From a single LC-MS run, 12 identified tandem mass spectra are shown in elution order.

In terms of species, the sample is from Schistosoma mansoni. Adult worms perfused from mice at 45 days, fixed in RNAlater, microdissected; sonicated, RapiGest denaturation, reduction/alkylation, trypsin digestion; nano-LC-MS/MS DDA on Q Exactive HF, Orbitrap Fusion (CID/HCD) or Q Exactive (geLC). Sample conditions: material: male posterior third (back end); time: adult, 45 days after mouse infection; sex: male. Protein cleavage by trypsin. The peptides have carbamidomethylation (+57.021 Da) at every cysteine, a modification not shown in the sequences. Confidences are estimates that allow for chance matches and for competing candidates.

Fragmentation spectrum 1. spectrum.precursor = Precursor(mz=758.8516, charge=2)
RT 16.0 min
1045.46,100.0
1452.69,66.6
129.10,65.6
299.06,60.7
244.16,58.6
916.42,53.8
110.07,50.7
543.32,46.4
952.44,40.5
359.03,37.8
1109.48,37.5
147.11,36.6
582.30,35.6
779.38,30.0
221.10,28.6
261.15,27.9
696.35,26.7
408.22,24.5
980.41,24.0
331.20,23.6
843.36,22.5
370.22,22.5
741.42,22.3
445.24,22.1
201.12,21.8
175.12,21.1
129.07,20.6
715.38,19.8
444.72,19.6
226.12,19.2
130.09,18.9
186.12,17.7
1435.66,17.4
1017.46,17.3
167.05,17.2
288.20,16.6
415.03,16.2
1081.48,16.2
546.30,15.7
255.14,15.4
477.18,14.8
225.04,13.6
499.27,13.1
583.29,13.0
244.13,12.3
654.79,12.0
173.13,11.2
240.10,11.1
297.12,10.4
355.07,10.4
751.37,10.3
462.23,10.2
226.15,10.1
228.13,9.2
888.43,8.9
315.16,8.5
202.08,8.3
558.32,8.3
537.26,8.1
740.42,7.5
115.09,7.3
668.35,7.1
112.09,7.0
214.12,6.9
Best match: NVRPDNM(ox)HEFNK
Assignment confidence: 0.99
Ion assignments: 112.09 = immonium R-NH3, 129.10 = y1-H2O, 130.09 = y1-NH3, 147.11 = y1, 186.12 = a2, 214.12 = b2, 244.13 = y2-NH3, 261.15 = y2, 370.22 = b3, 408.22 = y3, 537.26 = y4, 582.30 = b5, 696.35 = b6, 779.38 = b7-CH4SO, 843.36 = b7, 1081.48 = a9, 1109.48 = b9

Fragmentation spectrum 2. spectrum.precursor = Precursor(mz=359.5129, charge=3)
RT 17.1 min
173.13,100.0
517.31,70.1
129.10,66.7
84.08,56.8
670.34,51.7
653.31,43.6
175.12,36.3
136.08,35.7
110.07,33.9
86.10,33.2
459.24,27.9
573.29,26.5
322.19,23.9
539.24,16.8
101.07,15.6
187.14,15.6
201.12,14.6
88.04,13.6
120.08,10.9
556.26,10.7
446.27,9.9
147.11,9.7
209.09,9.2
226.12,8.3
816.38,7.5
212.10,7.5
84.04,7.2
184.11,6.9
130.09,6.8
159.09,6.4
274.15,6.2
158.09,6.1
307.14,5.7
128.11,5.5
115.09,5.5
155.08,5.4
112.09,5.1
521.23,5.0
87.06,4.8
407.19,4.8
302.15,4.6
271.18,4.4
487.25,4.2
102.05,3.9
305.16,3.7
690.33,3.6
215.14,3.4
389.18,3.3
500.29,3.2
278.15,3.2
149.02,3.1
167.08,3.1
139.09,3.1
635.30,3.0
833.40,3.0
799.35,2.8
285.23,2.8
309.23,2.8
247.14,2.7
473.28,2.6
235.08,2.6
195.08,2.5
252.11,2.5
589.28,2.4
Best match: DKYPNHFR
Assignment confidence: 0.99
Ion assignments: 84.08 = immonium K-NH3, 87.06 = immonium N, 88.04 = a1, 110.07 = immonium H, 112.09 = immonium R-NH3, 120.08 = immonium F, 136.08 = immonium Y, 158.09 = y1-NH3, 175.12 = y1, 226.12 = b2-H2O, 305.16 = y2-NH3, 322.19 = y2, 389.18 = b3-H2O, 407.19 = b3, 459.24 = y3, 556.26 = y4-NH3, 573.29 = y4, 653.31 = y5-NH3, 670.34 = y5, 816.38 = y6-NH3, 833.40 = y6

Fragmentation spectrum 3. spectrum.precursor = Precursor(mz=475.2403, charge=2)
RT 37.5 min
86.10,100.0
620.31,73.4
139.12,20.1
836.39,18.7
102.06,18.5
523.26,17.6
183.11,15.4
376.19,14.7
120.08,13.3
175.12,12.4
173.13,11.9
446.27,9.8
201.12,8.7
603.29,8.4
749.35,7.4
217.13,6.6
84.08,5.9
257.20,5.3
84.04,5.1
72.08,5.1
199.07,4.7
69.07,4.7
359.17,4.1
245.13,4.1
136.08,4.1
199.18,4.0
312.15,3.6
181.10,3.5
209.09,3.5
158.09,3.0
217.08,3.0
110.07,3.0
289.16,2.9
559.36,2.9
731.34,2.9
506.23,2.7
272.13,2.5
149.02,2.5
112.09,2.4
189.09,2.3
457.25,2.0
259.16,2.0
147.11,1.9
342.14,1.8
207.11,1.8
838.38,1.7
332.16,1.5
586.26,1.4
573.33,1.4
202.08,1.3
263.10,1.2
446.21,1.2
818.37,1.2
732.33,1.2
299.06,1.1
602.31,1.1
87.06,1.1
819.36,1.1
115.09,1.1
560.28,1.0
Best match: ISEPFSNR
Assignment confidence: 0.99
Ion assignments: 84.04 = immonium E-H2O, 86.10 = immonium L/I, 87.06 = immonium N, 102.06 = immonium E, 112.09 = immonium R-NH3, 120.08 = immonium F, 158.09 = y1-NH3, 173.13 = a2, 175.12 = y1, 183.11 = b2-H2O, 189.09 = int(SE-CO), 199.07 = int(SE-H2O), 201.12 = b2, 202.08 = int(SN), 217.08 = int(SE), 217.13 = int(PF-CO), 245.13 = int(PF), 272.13 = y2-NH3, 289.16 = y2, 312.15 = b3-H2O, 332.16 = int(PFS), 359.17 = y3-NH3, 376.19 = y3, 506.23 = y4-NH3, 523.26 = y4, 602.31 = y5-H2O, 603.29 = y5-NH3, 620.31 = y5, 731.34 = y6-H2O, 732.33 = y6-NH3, 749.35 = y6, 818.37 = y7-H2O, 819.36 = y7-NH3, 836.39 = y7

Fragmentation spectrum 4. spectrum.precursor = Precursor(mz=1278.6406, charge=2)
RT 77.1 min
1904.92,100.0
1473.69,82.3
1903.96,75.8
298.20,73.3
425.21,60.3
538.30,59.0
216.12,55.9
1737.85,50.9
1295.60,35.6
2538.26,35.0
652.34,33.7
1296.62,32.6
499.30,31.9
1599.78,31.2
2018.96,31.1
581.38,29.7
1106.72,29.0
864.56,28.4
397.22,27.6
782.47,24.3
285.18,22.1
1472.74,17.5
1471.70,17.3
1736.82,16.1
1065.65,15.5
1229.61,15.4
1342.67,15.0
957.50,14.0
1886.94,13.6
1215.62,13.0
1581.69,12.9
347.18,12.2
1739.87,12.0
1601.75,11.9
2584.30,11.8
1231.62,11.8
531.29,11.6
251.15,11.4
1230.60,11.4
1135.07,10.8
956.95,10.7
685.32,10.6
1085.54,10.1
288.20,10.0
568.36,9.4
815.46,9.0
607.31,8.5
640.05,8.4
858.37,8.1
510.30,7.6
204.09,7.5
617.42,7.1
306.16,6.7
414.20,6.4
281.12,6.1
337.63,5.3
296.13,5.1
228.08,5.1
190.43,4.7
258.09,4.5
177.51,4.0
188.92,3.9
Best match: SSIHLNPAHQEIGSGGHGFVGGEIR
Assignment confidence: 0.90
Ion assignments: 288.20 = y2, 397.22 = a4, 425.21 = b4, 510.30 = a5, 531.29 = y5, 538.30 = b5, 652.34 = b6, 957.50 = b9, 1085.54 = b10, 1135.07 = y22 2+, 1229.61 = y13, 1342.67 = y14, 1599.78 = y16, 1736.82 = y17, 1886.94 = y19-H2O, 1904.92 = y19, 2018.96 = y20

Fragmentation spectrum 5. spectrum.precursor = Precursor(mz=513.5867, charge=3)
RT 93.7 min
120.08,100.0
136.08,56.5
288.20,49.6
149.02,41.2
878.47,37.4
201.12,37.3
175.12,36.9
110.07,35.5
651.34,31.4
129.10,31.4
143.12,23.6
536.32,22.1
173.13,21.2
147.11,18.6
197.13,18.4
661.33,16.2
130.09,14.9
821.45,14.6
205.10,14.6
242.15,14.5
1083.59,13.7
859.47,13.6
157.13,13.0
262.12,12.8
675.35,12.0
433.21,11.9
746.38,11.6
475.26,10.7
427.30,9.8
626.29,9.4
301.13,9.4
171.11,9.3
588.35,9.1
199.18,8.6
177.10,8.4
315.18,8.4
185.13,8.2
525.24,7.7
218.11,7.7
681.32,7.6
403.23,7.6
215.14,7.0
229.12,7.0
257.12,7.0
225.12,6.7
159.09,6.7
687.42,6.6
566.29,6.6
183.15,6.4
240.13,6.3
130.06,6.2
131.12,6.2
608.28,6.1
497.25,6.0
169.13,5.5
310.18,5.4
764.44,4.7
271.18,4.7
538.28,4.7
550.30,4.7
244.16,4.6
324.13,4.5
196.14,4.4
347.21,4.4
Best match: ELYHTLTDYDIR
Assignment confidence: 0.90
Ion assignments: 110.07 = immonium H, 136.08 = immonium Y, 175.12 = y1, 215.14 = a2, 225.12 = b2-H2O, 271.18 = y2-NH3, 288.20 = y2, 403.23 = y3, 525.24 = b4-H2O, 566.29 = y4, 681.32 = y5

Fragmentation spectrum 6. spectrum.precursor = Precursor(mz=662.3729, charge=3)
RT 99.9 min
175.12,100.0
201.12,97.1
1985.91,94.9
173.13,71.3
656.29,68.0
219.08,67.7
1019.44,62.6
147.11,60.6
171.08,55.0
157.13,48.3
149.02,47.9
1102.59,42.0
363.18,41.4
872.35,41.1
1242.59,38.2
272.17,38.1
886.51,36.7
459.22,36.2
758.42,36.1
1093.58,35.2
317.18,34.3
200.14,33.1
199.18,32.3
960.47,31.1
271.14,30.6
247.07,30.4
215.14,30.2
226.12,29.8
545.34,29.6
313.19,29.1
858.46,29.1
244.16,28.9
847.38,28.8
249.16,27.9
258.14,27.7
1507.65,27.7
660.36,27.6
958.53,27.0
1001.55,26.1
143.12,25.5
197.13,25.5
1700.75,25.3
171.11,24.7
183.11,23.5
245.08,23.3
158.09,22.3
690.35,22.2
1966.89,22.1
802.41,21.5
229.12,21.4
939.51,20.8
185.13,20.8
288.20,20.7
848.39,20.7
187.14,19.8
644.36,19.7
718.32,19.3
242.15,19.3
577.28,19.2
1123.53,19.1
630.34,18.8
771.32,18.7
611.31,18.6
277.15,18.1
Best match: LKSLVNDLTDKNNLLER
Assignment confidence: 0.90
Ion assignments: 158.09 = y1-NH3, 175.12 = y1, 758.42 = y6, 886.51 = y7, 1001.55 = y8, 1102.59 = y9

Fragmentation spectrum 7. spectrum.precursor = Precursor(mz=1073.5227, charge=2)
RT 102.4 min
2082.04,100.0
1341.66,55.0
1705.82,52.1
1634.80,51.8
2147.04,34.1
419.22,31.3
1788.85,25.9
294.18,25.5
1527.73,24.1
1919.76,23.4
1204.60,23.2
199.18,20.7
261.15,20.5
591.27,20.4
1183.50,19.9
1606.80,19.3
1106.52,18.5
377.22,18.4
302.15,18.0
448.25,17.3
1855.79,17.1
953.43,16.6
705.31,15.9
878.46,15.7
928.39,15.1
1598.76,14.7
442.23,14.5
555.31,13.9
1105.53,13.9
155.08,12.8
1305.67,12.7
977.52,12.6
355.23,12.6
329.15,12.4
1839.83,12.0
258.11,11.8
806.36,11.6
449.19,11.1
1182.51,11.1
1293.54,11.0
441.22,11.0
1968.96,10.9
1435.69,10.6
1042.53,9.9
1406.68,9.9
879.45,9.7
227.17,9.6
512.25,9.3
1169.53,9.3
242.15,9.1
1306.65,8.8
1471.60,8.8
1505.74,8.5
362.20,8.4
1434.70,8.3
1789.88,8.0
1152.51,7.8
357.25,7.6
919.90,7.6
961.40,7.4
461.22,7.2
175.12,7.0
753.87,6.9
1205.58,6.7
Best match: ILQEAWHVGRDEAEAM(ox)FK
Assignment confidence: 0.99
Ion assignments: 199.18 = a2, 227.17 = b2, 294.18 = y2, 329.15 = int(QEA), 355.23 = b3, 377.22 = y3-CH4SO, 441.22 = y3, 442.23 = int(LQEA), 448.25 = y4-CH4SO, 512.25 = y4, 555.31 = b5, 878.46 = b7, 977.52 = b8, 1105.53 = y10-CH4SO, 1152.51 = y10-NH3, 1169.53 = y10, 1204.60 = y11-CH4SO, 1305.67 = b11, 1341.66 = y12-CH4SO, 1434.70 = b12, 1435.69 = b12 M+1, 1505.74 = b13, 1527.73 = y13-CH4SO, 1598.76 = y14-CH4SO, 1606.80 = a14, 1634.80 = b14, 1705.82 = b15, 1968.96 = y17-CH4SO

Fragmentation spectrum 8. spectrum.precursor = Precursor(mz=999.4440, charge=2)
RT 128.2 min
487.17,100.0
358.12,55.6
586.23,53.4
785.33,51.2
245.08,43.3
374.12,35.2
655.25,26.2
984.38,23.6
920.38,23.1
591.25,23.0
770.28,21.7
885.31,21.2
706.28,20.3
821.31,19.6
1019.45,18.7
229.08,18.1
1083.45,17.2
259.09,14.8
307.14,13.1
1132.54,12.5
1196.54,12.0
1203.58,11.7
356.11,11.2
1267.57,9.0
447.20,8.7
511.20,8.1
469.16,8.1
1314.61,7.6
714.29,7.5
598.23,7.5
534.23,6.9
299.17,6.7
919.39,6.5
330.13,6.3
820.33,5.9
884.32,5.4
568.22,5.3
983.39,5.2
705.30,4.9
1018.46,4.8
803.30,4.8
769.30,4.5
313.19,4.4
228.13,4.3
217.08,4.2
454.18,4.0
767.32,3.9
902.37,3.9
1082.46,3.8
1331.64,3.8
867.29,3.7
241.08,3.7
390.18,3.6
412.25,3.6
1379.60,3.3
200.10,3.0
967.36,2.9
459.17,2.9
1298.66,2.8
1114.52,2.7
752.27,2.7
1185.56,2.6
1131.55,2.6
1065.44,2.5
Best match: MGDEDVAALVIDNGSGM(ox)CK
Assignment confidence: 0.90
Ion assignments: 307.14 = y2, 390.18 = y3-CH4SO, 447.20 = y4-CH4SO, 454.18 = y3, 511.20 = y4, 534.23 = y5-CH4SO, 591.25 = y6-CH4SO, 598.23 = y5, 655.25 = y6, 705.30 = y7-CH4SO, 752.27 = y7-NH3, 769.30 = y7, 820.33 = y8-CH4SO, 867.29 = y8-NH3, 884.32 = y8

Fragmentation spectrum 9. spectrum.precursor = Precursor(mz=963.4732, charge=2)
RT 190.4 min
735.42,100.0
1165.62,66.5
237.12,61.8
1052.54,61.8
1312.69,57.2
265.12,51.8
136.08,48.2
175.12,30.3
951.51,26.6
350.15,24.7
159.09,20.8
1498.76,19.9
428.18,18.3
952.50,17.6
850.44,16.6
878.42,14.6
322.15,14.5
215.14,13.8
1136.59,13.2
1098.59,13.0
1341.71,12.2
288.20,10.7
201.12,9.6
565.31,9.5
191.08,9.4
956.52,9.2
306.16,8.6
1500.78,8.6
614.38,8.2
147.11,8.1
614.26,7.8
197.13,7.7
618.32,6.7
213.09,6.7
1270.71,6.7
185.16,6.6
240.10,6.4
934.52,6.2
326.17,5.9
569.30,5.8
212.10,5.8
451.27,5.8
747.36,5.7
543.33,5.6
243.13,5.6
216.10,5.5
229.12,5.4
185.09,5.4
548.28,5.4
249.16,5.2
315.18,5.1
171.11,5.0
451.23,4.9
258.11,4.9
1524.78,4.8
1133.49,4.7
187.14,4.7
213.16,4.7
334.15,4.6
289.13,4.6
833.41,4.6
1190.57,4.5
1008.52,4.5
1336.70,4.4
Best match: TYYWFLTTDGINYLR
Assignment confidence: 0.99
Ion assignments: 136.08 = immonium Y, 159.09 = immonium W, 171.11 = int(GI), 175.12 = y1, 187.14 = int(LT-CO), 197.13 = int(LT-H2O), 215.14 = int(LT), 237.12 = a2, 265.12 = b2, 288.20 = y2, 306.16 = int(WF-CO), 322.15 = int(YW-CO), 334.15 = int(WF), 350.15 = int(YW), 428.18 = b3, 451.27 = y3, 548.28 = y4-NH3, 565.31 = y4, 614.26 = b4, 735.42 = y6, 833.41 = y7-NH3, 850.44 = y7, 1052.54 = y9, 1165.62 = y10, 1312.69 = y11, 1498.76 = y12

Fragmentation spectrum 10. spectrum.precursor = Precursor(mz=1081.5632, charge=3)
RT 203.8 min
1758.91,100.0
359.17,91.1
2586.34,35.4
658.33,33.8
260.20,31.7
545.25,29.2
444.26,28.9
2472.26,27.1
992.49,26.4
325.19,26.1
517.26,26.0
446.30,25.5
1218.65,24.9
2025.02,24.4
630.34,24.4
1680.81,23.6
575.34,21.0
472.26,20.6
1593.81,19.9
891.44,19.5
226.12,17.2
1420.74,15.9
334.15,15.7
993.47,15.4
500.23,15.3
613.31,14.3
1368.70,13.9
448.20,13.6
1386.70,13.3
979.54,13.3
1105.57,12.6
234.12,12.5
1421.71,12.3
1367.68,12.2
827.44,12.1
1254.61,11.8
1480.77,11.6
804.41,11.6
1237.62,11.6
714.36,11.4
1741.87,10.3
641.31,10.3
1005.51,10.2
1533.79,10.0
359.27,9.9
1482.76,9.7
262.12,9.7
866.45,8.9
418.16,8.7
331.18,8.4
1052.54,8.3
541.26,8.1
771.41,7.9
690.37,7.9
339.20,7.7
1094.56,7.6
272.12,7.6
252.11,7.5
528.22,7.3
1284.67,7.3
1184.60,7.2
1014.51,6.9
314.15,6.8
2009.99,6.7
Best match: IPNFWLTTFINHPQLSDLLTSNDESVLK
Assignment confidence: 0.99
Ion assignments: 226.12 = int(PQ), 234.12 = int(NF-CO), 252.11 = int(NH), 260.20 = y2, 262.12 = int(NF), 325.19 = b3, 334.15 = int(FW), 339.20 = int(PQL), 359.17 = int(PNF), 359.27 = y3, 418.16 = int(TSND), 444.26 = a4, 446.30 = y4, 448.20 = int(NFW), 472.26 = b4, 541.26 = int(PQLSD), 545.25 = int(PNFW), 575.34 = y5, 630.34 = a5, 641.31 = b5-NH3, 658.33 = b5, 690.37 = y6, 771.41 = b6, 804.41 = y7, 891.44 = y8, 992.49 = y9, 1005.51 = y18 2+, 1105.57 = y10, 1218.65 = y11, 1284.67 = y23-NH3 2+, 1533.79 = y14, 1741.87 = y16-NH3, 1758.91 = y16, 2009.99 = y18, 2025.02 = b17, 2472.26 = y22

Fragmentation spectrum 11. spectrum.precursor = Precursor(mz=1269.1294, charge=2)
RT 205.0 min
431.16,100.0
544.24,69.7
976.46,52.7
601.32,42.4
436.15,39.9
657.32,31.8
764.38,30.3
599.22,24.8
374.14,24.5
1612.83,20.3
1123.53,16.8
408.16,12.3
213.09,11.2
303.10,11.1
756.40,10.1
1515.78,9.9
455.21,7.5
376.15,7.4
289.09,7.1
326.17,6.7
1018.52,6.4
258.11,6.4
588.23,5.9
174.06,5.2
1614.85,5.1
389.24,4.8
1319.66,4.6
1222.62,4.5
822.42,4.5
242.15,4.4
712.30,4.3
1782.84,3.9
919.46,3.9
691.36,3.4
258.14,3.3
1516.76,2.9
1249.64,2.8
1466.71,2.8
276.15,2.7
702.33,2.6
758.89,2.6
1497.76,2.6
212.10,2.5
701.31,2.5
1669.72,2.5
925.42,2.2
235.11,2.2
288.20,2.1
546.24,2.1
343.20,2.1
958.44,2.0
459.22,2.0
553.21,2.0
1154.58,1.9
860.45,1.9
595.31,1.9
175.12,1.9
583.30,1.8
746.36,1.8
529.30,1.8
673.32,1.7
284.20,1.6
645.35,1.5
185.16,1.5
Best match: (ac)-MDFYINVPPPVHYLDVTEAFK
Assignment confidence: 0.90
Ion assignments: 174.06 = b1, 289.09 = b2, 408.16 = a3, 436.15 = b3, 595.31 = y5, 599.22 = b4, 691.36 = int(PPPVHY), 712.30 = b5, 925.42 = b7, 1222.62 = y10, 1497.76 = y13-H2O, 1515.78 = y13, 1612.83 = y14

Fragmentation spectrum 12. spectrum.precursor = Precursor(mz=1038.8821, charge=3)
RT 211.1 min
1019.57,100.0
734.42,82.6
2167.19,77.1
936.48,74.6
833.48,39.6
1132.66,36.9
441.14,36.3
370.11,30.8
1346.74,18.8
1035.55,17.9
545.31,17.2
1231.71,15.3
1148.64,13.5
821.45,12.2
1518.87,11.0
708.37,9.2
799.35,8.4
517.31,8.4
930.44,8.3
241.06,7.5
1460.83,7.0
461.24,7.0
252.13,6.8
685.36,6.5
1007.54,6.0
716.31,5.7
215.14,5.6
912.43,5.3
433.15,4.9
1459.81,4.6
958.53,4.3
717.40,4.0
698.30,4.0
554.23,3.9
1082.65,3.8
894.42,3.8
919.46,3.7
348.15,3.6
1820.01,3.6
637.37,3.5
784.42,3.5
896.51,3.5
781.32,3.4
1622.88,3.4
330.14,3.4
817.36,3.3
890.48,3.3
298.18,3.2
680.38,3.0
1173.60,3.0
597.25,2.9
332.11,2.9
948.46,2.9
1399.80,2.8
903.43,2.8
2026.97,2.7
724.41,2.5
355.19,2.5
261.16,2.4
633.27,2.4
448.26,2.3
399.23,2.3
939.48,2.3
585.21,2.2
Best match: TLTTDDSTLPPGPPVYLDVIWVPSYLVR
Assignment confidence: 0.90
Ion assignments: 215.14 = b2, 252.13 = int(PPG), 298.18 = b3-H2O, 332.11 = int(TDD), 348.15 = int(PSY), 399.23 = b4-H2O, 433.15 = int(TTDD), 448.26 = int(PGPPV), 461.24 = int(PSYL), 545.31 = int(PPGPPV), 637.37 = y5, 685.36 = int(PPVYLD), 716.31 = b7-H2O, 717.40 = y6-NH3, 734.42 = y6, 817.36 = b8-H2O, 833.48 = y7, 930.44 = b9-H2O, 948.46 = b9, 958.53 = y16 2+, 1019.57 = y8, 1132.66 = y9, 1231.71 = y10, 1346.74 = y11, 1459.81 = y12, 1622.88 = y13, 2167.19 = y19